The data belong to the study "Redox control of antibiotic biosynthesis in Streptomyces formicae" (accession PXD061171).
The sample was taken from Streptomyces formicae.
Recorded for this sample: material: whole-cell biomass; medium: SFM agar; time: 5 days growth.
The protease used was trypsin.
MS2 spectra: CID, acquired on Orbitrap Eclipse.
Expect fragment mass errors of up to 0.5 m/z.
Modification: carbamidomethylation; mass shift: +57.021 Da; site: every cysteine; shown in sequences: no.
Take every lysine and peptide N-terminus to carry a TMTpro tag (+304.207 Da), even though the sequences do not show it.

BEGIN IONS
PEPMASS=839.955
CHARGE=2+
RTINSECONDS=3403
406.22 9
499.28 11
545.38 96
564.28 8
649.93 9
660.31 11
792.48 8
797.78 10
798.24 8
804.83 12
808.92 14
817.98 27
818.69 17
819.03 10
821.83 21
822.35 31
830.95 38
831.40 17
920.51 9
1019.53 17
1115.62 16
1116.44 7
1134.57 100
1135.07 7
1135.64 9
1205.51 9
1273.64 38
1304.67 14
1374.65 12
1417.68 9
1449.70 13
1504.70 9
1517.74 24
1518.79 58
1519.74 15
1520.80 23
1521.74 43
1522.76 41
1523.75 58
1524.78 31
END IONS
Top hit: TGTGGNQVDAVLSR
How sure: 0.99
Also possible: n/a
Monoisotopic mass: 1677.8971 Da
Intensity explained: 43%
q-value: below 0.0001
Species: Streptomyces formicae
Matched peaks: b9 1134.57; y5 545.38; precursor-18^2+ 830.95; y13 1273.64; b8 1019.53; y11 1115.62; b11 1304.67; y6 or b5-18 660.31; b10 1205.51; b13 1504.70; b7 920.51; b1 406.22; b12 1417.68; b6 792.48; b3 564.28; y11 13C 1116.44